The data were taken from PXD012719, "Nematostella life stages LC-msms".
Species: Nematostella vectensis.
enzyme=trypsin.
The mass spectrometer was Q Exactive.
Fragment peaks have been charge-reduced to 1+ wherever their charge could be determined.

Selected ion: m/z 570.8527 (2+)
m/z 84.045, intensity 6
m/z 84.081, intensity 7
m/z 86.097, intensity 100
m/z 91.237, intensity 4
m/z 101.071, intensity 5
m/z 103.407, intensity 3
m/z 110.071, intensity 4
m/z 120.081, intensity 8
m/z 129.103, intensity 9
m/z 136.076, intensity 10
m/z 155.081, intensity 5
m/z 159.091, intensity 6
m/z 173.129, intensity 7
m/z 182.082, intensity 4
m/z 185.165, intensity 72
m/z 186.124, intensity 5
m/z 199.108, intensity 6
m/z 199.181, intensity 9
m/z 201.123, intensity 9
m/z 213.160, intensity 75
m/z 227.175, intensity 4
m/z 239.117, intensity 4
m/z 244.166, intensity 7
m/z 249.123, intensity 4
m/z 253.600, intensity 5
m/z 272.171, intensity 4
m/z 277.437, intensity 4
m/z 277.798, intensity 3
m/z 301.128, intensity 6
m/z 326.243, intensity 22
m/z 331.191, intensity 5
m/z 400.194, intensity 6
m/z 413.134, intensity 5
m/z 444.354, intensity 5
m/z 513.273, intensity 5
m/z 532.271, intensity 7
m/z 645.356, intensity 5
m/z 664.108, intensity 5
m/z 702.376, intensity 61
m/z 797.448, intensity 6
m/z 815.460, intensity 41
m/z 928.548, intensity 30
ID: IVILGISNSPK [0.99]
Molecular formula: C52H93N13O15
Monoisotopic mass: 1139.6914 Da
Share of listed intensity explained: 79%
Backbone bonds with an ion: 6 of 10
From protein: Glucosidase II subunit alpha (NEMVEDRAFT_v1g238696, A7RJ81)
Measured neutral mass: 1139.691 Da
Matched peaks:
m/z 84.045, intensity 6, annotation ?
m/z 84.081, intensity 7, annotation immonium K-NH3
m/z 86.097, intensity 100, annotation immonium L/I
m/z 91.237, intensity 4, annotation ?
m/z 101.071, intensity 5, annotation ?
m/z 103.407, intensity 3, annotation ?
m/z 110.071, intensity 4, annotation ?
m/z 120.081, intensity 8, annotation ?
m/z 129.103, intensity 9, annotation y_1-H2O
m/z 136.076, intensity 10, annotation ?
m/z 155.081, intensity 5, annotation ?
m/z 159.091, intensity 6, annotation ?
m/z 173.129, intensity 7, annotation internal IS-CO
m/z 182.082, intensity 4, annotation ?
m/z 185.165, intensity 72, annotation a_2
m/z 186.124, intensity 5, annotation ?
m/z 199.108, intensity 6, annotation ?
m/z 199.181, intensity 9, annotation internal IL-CO
m/z 201.123, intensity 9, annotation internal IS
m/z 213.160, intensity 75, annotation b_2
m/z 227.175, intensity 4, annotation internal IL
m/z 239.117, intensity 4, annotation ?
m/z 244.166, intensity 7, annotation y_2
m/z 249.123, intensity 4, annotation ?
m/z 253.600, intensity 5, annotation ?
m/z 272.171, intensity 4, annotation ?
m/z 277.437, intensity 4, annotation ?
m/z 277.798, intensity 3, annotation ?
m/z 301.128, intensity 6, annotation ?
m/z 326.243, intensity 22, annotation b_3
m/z 331.191, intensity 5, annotation ?
m/z 400.194, intensity 6, annotation ?
m/z 413.134, intensity 5, annotation ?
m/z 444.354, intensity 5, annotation ?
m/z 513.273, intensity 5, annotation ?
m/z 532.271, intensity 7, annotation y_5
m/z 645.356, intensity 5, annotation y_6
m/z 664.108, intensity 5, annotation ?
m/z 702.376, intensity 61, annotation y_7
m/z 797.448, intensity 6, annotation y_8-H2O
m/z 815.460, intensity 41, annotation y_8
m/z 928.548, intensity 30, annotation y_9